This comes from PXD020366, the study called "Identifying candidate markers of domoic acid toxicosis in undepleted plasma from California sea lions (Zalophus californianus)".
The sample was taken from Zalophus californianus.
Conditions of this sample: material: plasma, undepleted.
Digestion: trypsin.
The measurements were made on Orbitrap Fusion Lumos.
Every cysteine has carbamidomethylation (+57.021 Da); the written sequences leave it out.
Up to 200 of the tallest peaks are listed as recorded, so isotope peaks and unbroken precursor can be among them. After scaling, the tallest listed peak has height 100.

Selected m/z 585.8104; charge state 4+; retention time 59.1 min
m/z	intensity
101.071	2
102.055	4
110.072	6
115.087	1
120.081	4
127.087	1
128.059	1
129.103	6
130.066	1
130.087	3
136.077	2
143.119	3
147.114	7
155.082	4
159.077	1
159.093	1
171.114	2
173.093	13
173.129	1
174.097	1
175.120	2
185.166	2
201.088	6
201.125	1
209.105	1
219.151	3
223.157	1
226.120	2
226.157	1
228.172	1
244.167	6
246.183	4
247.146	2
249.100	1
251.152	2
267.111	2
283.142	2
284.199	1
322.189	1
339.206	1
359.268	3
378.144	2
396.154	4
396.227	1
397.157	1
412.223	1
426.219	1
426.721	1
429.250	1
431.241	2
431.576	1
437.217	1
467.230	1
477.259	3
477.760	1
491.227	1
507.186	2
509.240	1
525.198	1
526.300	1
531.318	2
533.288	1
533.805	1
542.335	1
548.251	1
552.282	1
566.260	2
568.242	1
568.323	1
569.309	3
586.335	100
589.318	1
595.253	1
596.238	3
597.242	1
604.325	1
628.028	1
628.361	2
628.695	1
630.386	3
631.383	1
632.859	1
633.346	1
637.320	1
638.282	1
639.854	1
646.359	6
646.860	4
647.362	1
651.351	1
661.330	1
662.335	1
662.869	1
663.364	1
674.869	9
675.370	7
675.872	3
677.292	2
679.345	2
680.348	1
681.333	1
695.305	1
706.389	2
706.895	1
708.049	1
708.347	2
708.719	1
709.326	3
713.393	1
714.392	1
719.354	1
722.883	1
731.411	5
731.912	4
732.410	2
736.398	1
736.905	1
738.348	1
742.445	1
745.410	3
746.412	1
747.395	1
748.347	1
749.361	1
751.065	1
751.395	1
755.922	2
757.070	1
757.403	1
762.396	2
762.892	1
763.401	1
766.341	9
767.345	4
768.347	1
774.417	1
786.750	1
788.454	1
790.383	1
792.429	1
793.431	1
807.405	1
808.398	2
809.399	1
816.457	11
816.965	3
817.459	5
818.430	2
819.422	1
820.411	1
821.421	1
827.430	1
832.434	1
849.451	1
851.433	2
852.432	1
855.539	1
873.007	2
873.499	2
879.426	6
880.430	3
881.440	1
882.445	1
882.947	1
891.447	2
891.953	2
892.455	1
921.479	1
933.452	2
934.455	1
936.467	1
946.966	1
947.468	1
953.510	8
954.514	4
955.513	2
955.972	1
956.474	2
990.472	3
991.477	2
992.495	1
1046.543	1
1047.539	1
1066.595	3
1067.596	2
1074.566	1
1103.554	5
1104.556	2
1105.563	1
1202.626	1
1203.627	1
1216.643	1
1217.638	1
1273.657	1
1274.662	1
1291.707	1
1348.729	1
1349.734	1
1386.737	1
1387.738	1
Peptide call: AEEEHLGILGPQLHADVGDIVK
Reliability: 99%
Mods: none; Elemental formula: C103H166N28O34; Theoretical neutral mass: 2339.2121 Da; Precursor error: +0.2 ppm; Intensity explained: 48%; Bond coverage: 18 of 21; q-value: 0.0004; Protein match: Ceruloplasmin (LOC113918504, A0A6J2CL08); Position in protein: 800-821
Annotation: 173.093: a2, 816.457: y8, 766.341: b7, 674.869: y13++, 953.510: y9, 147.114: y1, 675.370: y13++ isotope, 646.359: y12++, 129.103: y1-H2O, 879.426: b8, 110.072: imm H, 201.088: b2, 731.411: y14++, 817.459: y8 isotope, 155.082: internal GP, 396.154: internal EEH, 246.183: y2, 102.055: imm E, 954.514: y9 isotope, 731.912: y14++ isotope, 767.345: b7 isotope, 646.860: y12++ isotope, 130.087: y1-NH3, 630.386: y6, 745.410: y7, 477.259: y9++, 1066.595: y10, 880.430: b8 isotope, 596.238: b5, 143.119: internal LG-CO, 359.268: y3, 709.326: b6, 675.872: y13++ 2nd isotope, 378.144: internal EEH-H2O, 101.071: imm Q, 732.410: y14++ 2nd isotope, 226.120: internal PQ, 251.152: internal HL, 531.318: y5, 851.433: a8, 283.142: internal GPQ, 171.114: internal LG, 1067.596: y10 isotope, 628.361: y18+++ isotope, 873.007: y17++, 431.241: y12+++, 267.111: internal EH, 955.513: y9 2nd isotope, 647.362: y12++ 2nd isotope, 568.242: a5, 589.318: y11-NH3++, 746.412: y7 isotope, 1348.729: y13, 525.198: internal EEEH, 533.805: y10++, 509.240: internal EEHL, 396.227: internal LGPQ, 628.028: y18+++, 174.097: a2 isotope, 661.330: b19+++, 738.348: a7, 223.157: internal HL-CO, 477.760: y9++ isotope, 757.403: y21+++ isotope, 628.695: y18+++ 2nd isotope, 322.189: internal LHA, 631.383: y6 isotope, 284.199: internal LGI, 209.105: internal HA, 127.087: internal GP-CO, 397.157: internal EEH isotope, 1349.734: y13 isotope, 757.070: y21+++, 437.217: internal EHLG, 431.576: y12+++ isotope, 249.100: internal EH-H2O, 228.172: y2-H2O, 852.432: a8 isotope, 339.206: internal PQL, 597.242: b5 isotope, 1291.707: y12, 881.440: b8 2nd isotope, 768.347: b7 2nd isotope